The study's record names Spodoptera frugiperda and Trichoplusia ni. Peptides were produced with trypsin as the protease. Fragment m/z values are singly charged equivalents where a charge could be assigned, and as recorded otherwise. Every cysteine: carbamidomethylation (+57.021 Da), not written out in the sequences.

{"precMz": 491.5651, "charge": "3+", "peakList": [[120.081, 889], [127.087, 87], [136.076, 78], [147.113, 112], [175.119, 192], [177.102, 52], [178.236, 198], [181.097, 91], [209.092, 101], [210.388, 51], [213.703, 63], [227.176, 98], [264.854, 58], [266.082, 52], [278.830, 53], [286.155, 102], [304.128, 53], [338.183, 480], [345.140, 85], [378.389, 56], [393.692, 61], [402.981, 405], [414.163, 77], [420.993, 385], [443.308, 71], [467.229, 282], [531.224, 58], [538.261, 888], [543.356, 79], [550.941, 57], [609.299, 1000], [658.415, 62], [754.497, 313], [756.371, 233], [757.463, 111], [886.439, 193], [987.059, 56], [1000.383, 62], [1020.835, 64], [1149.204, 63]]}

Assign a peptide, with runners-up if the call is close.
VWTQDSFAAEYR 99%

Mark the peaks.
F immonium (120.081), Y immonium (136.076), y1 (175.119), b2 (286.155), y2 (338.183), int TQD (345.140), y3 (467.229), int WTQD (531.224), y4 (538.261), y5 (609.299), y6 (756.371)

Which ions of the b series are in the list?
b2.

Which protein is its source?
Rab proteins geranylgeranyltransferase component A (LOC113508531, A0A7E5X2K3, Trichoplusia ni), residues 108 to 119.

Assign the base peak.
The signal at m/z 609.299 corresponds to y5, namely the last 5 residues (AAEYR), charge 1+.

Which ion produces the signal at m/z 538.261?
The signal at m/z 538.261 is annotated y4: the last 4 residues (AEYR), charge 1+.